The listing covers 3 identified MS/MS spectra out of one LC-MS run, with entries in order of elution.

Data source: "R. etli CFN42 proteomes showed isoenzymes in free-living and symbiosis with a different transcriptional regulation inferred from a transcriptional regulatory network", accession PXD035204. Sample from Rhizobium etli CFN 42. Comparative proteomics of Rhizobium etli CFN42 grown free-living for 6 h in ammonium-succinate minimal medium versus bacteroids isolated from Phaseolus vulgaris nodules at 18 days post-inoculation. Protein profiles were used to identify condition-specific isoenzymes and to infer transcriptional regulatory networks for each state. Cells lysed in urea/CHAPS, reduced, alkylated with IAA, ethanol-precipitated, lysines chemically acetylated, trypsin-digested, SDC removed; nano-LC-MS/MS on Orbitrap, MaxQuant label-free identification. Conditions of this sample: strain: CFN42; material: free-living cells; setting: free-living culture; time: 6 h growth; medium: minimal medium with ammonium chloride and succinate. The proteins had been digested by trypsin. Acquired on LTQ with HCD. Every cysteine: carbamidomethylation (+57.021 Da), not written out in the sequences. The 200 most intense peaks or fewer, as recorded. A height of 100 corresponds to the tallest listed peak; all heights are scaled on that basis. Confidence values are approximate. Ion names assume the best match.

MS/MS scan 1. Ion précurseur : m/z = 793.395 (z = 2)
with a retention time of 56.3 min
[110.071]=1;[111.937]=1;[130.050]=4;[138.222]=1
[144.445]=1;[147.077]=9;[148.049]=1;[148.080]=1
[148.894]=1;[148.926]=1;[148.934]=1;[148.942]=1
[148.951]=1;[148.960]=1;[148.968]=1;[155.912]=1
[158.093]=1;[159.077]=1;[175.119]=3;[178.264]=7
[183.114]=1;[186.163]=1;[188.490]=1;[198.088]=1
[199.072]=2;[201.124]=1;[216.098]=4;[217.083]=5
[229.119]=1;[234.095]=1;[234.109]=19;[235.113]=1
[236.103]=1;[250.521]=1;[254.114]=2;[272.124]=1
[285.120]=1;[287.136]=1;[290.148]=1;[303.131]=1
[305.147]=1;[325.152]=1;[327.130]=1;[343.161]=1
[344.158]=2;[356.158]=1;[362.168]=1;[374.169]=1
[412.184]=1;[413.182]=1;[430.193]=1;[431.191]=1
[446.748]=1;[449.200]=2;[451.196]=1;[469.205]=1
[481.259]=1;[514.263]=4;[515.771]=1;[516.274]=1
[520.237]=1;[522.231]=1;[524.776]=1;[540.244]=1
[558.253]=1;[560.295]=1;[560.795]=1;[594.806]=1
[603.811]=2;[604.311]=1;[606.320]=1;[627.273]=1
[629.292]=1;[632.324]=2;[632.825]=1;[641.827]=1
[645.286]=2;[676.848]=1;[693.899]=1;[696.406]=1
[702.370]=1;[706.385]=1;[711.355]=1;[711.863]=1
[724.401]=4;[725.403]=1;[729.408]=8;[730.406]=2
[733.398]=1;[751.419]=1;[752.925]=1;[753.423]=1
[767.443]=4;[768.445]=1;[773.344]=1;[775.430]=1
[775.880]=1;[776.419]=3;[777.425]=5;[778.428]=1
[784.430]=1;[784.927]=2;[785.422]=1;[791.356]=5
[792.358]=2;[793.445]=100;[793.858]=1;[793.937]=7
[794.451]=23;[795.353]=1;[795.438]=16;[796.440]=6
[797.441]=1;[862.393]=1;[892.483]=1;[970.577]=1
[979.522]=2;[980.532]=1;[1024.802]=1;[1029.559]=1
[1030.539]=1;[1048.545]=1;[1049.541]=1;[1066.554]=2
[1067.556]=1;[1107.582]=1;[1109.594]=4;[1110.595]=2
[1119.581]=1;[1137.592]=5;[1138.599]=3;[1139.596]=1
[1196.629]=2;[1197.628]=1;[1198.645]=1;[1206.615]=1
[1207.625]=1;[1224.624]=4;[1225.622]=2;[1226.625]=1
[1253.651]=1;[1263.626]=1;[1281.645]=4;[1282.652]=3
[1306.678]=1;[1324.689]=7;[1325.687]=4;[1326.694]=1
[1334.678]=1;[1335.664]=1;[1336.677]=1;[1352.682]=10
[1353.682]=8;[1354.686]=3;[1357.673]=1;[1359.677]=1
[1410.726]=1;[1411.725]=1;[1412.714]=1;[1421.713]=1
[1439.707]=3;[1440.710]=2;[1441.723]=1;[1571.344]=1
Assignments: 130.050 is y(1)-17; 147.077 is y(1); 148.080 is y(1) 13C; 159.077 is internal-SA; 201.124 is a(2); 216.098 is y(2)-18; 217.083 is y(2)-17; 229.119 is b(2); 234.109 is y(2); 235.113 is y(2) 13C; 254.114 is internal-PSS-18; 272.124 is internal-PSS; 287.136 is y(3)-18; 303.131 is internal-SASG; 305.147 is y(3); 343.161 is internal-APSS; 344.158 is y(4)-18; 362.168 is y(4); 430.193 is internal-PSSAS; 431.191 is y(5)-18; 446.748 is b(8)^2; 449.200 is y(5); 481.259 is b(9)-18^2; 514.263 is b(4); 520.237 is y(6); 524.776 is b(10)-18^2; 560.295 is b(11)-18^2; 560.795 is b(11)-18^2 13C; 603.811 is b(12)-18^2; 604.311 is b(12)-18^2 13C; 632.324 is b(13)-18^2; 632.825 is b(13)-18^2 13C; 676.848 is b(14)^2; 696.406 is a(6); 706.385 is b(6)-18; 711.355 is b(15)-18^2; 711.863 is b(15)-18^2 13C; 724.401 is b(6); 725.403 is b(6) 13C; 767.443 is a(7); 768.445 is a(7) 13C; 773.344 is y(9)-18; 777.425 is b(7)-18; 778.428 is b(7)-18 13C; 791.356 is y(9); 792.358 is y(9) 13C; 795.438 is b(7); 796.440 is b(7) 13C; 797.441 is b(7) 13C2; 862.393 is y(10); 892.483 is b(8); 979.522 is b(9); 980.532 is b(9) 13C; 1048.545 is b(10)-18; 1049.541 is b(10)-18 13C; 1066.554 is b(10); 1067.556 is b(10) 13C; 1109.594 is a(11); 1110.595 is a(11) 13C; 1119.581 is b(11)-18; 1137.592 is b(11); 1138.599 is b(11) 13C; 1139.596 is b(11) 13C2; 1196.629 is a(12); 1197.628 is a(12) 13C; 1206.615 is b(12)-18; 1207.625 is b(12)-18 13C; 1224.624 is b(12); 1225.622 is b(12) 13C; 1226.625 is b(12) 13C2; 1253.651 is a(13); 1263.626 is b(13)-18; 1281.645 is b(13); 1282.652 is b(13) 13C; 1324.689 is a(14); 1325.687 is a(14) 13C; 1326.694 is a(14) 13C2; 1334.678 is b(14)-18; 1335.664 is b(14)-17; 1336.677 is b(14)-17 13C; 1352.682 is b(14); 1353.682 is b(14) 13C; 1354.686 is b(14) 13C2; 1357.673 is y(14); 1411.725 is a(15); 1421.713 is b(15)-18; 1439.707 is b(15); 1440.710 is b(15) 13C; 1441.723 is b(15) 13C2
ID: EVERPLAPSSASGASQ (0.99)
Elemental formula: C65H108N20O26
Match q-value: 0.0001
Measured neutral mass: 1584.775 Da

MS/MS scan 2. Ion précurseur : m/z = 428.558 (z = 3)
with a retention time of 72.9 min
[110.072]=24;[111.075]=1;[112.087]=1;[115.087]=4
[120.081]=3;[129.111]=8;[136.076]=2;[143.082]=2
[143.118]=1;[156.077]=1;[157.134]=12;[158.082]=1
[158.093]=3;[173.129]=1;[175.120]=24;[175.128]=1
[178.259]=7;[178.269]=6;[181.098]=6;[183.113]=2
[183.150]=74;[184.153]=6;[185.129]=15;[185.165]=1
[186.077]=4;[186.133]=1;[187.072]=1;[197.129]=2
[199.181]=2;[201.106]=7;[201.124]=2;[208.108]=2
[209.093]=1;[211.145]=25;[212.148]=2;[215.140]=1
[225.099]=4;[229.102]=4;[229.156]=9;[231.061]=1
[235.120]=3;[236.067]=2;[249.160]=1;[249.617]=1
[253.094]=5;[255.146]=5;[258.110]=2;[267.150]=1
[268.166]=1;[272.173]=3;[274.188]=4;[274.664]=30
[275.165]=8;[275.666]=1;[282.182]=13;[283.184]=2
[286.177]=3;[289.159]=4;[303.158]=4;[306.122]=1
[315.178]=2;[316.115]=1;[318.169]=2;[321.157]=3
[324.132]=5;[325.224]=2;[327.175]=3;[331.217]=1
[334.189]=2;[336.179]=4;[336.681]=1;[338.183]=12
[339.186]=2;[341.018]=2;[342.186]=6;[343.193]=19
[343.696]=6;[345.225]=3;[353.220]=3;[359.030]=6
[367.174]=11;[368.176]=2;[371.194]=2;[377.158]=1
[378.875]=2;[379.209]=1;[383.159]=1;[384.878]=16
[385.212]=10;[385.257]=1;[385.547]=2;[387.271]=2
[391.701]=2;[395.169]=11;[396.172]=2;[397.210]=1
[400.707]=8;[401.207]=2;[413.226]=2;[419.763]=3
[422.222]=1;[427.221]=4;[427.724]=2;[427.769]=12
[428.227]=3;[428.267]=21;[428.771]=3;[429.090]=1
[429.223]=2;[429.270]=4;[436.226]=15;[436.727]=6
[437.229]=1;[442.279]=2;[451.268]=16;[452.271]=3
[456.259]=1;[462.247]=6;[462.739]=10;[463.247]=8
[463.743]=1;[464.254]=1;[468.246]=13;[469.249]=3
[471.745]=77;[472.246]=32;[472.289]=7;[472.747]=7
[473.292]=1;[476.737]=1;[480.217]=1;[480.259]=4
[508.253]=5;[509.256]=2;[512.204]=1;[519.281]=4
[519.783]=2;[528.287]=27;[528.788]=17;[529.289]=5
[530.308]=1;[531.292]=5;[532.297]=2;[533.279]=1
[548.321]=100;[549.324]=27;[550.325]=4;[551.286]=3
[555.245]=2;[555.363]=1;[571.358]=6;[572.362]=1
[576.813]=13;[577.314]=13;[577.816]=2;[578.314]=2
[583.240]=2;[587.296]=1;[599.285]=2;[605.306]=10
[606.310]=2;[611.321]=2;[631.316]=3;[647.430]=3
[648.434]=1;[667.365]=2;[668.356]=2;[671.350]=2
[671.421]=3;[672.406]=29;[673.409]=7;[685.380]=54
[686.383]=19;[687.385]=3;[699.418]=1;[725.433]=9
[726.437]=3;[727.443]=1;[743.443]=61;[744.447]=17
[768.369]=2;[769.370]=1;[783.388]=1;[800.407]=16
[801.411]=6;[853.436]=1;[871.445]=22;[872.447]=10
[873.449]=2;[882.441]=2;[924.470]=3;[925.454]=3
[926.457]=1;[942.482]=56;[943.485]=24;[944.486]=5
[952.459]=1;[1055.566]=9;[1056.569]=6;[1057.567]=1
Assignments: 110.072 is immonium H; 111.075 is immonium H 13C; 112.087 is immonium R-17; 115.087 is internal-AA-28; 136.076 is immonium Y; 143.082 is internal-AA; 157.134 is internal-IA-28; 158.093 is y(1)-17; 175.120 is y(1); 183.150 is internal-PI-28; 184.153 is internal-PI-28 13C; 185.129 is internal-IA; 186.133 is internal-IA 13C; 187.072 is internal-AD; 201.106 is a(2); 211.145 is internal-PI; 212.148 is internal-PI 13C; 225.099 is internal-DH-28; 229.102 is b(2); 235.120 is internal-HP; 253.094 is internal-DH; 258.110 is internal-AAD; 274.664 is y(4)^2; 275.165 is y(4)^2 13C; 275.666 is y(4)^2 13C2; 282.182 is internal-PIA; 283.184 is internal-PIA 13C; 321.157 is y(2)-17; 324.132 is internal-ADH; 338.183 is y(2); 339.186 is y(2) 13C; 342.186 is b(3); 343.193 is y(5)^2; 343.696 is y(5)^2 13C; 353.220 is internal-PIAA; 371.194 is internal-IAAD; 384.878 is y(10)^3; 385.212 is y(10)^3 13C; 385.547 is y(10)^3 13C2; 391.701 is y(6)-18^2; 395.169 is internal-AADH; 396.172 is internal-AADH 13C; 400.707 is y(6)^2; 401.207 is y(6)^2 13C; 413.226 is b(4); 436.226 is y(7)^2; 436.727 is y(7)^2 13C; 437.229 is y(7)^2 13C2; 451.268 is y(3); 452.271 is y(3) 13C; 462.739 is y(8)-18^2; 468.246 is internal-PIAAD; 469.249 is internal-PIAAD 13C; 471.745 is y(8)^2; 472.246 is y(8)^2 13C; 472.747 is y(8)^2 13C2; 519.281 is y(9)-18^2; 519.783 is y(9)-18^2 13C; 528.287 is y(9)^2; 528.788 is y(9)^2 13C; 529.289 is y(9)^2 13C2; 530.308 is y(4)-18; 531.292 is y(4)-17; 532.297 is y(4)-17 13C; 548.321 is y(4); 549.324 is y(4) 13C; 550.325 is y(4) 13C2; 576.813 is y(10)^2; 577.314 is y(10)^2 13C; 577.816 is y(10)^2 13C2; 578.314 is y(10)^2 13C3; 599.285 is b(6); 605.306 is internal-PIAADH; 606.310 is internal-PIAADH 13C; 668.356 is y(5)-17; 685.380 is y(5); 686.383 is y(5) 13C; 687.385 is y(5) 13C2; 783.388 is y(6)-17; 800.407 is y(6); 801.411 is y(6) 13C; 853.436 is y(7)-18; 871.445 is y(7); 872.447 is y(7) 13C; 873.449 is y(7) 13C2; 924.470 is y(8)-18; 925.454 is y(8)-17; 926.457 is y(8)-17 13C; 942.482 is y(8); 943.485 is y(8) 13C; 944.486 is y(8) 13C2; 1055.566 is y(9); 1056.569 is y(9) 13C; 1057.567 is y(9) 13C2
ID: MPIAADHPLYR (0.99)
Elemental formula: C58H90N16O15S
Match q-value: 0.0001
Measured neutral mass: 1282.652 Da

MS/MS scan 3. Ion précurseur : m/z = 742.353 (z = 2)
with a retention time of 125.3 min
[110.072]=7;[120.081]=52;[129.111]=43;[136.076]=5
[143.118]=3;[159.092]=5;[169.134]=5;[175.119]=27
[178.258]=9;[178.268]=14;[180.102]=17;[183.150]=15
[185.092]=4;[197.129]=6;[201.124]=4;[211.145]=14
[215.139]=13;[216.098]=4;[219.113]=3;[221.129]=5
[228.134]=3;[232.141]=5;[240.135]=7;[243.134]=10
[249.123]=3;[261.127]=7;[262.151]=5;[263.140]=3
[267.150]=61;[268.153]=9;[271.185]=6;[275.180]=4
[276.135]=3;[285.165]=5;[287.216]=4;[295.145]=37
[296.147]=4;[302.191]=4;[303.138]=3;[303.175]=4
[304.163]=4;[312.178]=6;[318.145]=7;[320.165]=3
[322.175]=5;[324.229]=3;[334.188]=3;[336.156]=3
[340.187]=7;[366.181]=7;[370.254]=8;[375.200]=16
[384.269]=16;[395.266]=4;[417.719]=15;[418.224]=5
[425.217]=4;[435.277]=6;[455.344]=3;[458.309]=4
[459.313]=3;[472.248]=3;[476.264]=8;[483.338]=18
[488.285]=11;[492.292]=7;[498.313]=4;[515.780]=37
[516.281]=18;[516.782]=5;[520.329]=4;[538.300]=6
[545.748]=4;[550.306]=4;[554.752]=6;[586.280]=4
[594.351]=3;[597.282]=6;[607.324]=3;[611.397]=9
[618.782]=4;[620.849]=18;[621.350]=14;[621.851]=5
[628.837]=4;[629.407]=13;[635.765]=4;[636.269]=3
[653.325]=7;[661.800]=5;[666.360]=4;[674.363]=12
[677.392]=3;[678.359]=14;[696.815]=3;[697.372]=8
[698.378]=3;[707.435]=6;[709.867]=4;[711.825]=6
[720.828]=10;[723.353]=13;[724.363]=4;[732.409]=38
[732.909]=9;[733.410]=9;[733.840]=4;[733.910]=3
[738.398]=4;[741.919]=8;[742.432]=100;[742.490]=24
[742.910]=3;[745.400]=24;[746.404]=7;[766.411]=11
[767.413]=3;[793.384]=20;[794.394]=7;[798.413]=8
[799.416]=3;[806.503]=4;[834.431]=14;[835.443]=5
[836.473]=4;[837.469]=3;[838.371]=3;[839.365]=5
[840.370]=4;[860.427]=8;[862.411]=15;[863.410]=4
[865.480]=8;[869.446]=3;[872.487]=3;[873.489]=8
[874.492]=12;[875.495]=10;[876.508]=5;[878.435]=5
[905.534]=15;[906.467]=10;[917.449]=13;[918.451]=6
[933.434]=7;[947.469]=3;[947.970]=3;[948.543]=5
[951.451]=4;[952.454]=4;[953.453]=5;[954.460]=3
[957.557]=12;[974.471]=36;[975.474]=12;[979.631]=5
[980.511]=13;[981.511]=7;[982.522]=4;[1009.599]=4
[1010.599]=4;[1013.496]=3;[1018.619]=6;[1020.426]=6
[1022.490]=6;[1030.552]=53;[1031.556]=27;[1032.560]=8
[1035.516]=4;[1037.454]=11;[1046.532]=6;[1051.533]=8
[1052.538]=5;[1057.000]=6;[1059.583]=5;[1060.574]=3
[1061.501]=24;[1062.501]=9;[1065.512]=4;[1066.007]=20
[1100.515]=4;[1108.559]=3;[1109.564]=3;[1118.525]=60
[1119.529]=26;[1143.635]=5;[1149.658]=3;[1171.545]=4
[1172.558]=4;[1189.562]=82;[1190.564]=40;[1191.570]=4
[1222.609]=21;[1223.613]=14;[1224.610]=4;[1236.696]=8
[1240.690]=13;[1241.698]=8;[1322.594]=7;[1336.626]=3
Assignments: 120.081 is immonium F; 159.092 is immonium W; 175.119 is y(1); 216.098 is internal-AGS; 267.150 is a(2); 268.153 is a(2) 13C; 276.135 is internal-FAG; 295.145 is b(2); 296.147 is b(2) 13C; 304.163 is y(2); 366.181 is b(3); 375.200 is y(3); 488.285 is y(4); 586.280 is y(12)-18^2; 674.363 is y(5); 733.840 is precursor-17^2; 745.400 is y(6); 746.404 is y(6) 13C; 860.427 is y(7); 917.449 is y(8); 918.451 is y(8) 13C; 974.471 is y(9); 975.474 is y(9) 13C; 1061.501 is y(10); 1062.501 is y(10) 13C; 1100.515 is y(11)-18; 1118.525 is y(11); 1119.529 is y(11) 13C; 1171.545 is y(12)-18; 1172.558 is y(12)-18 13C; 1189.562 is y(12); 1190.564 is y(12) 13C; 1191.570 is y(12) 13C2; 1336.626 is y(13)
ID: FFAGSGGDAWIAER (0.99)
Elemental formula: C68H94N18O20
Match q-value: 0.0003
Measured neutral mass: 1482.691 Da